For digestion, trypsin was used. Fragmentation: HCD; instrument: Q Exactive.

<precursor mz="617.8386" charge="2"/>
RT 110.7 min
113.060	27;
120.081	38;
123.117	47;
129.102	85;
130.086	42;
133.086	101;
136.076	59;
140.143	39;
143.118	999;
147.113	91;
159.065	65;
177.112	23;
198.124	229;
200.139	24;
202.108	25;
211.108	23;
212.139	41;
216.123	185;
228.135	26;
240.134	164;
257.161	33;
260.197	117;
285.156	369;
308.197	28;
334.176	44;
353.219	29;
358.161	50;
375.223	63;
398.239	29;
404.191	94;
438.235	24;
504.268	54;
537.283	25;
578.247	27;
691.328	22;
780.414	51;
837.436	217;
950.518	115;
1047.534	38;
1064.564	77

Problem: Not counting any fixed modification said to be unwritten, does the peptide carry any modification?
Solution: Yes. Modification list: carbamidomethylation on the N-terminus.

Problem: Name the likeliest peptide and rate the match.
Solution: (cam)-LNIGYIEDLK (85%)

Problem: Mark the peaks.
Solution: 129.102 is y1-H2O, 130.086 is y1-NH3, 136.076 is Y immonium, 143.118 is a1, 147.113 is y1, 200.139 is NI-CO internal, 228.135 is NI internal, 257.161 is a2, 260.197 is y2, 285.156 is b2, 334.176 is IGY internal, 358.161 is IED internal, 375.223 is y3, 398.239 is b3, 438.235 is b4-NH3, 504.268 is y4, 780.414 is y6, 837.436 is y7, 950.518 is y8, 1047.534 is y9-NH3, 1064.564 is y9

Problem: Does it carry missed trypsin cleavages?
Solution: There are none.

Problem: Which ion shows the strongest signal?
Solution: Ion: a1. m/z: 143.118. Corresponds to the first residue (L), charge 1+, minus CO.

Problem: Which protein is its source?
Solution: Plasminogen activator inhibitor 2 (SERPINB2, P05120), residues 241 to 250.

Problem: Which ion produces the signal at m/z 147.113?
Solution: Ion y1 is the peak at m/z 147.113: the last residue (K), charge 1+.